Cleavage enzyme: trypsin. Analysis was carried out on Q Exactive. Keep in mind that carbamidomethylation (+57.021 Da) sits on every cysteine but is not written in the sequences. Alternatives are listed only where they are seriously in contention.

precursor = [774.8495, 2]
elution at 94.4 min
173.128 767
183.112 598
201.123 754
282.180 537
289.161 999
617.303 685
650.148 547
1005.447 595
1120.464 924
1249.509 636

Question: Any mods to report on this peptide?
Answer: No, none.

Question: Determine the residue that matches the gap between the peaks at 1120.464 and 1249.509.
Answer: Observed 129.045, residue mass 129.043, matched to glutamate (E).

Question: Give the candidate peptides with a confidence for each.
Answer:
1) VTVEDCLDNVDNR: 0.99

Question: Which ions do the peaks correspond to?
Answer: 289.16: y2; 1120.46: y9; 173.13: a2; 201.12: b2; 617.30: y5; 1249.51: y10; 183.11: b2-H2O; 1005.45: y8; 282.18: b3-H2O

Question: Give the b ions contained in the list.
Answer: b2.

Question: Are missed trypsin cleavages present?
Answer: No, none.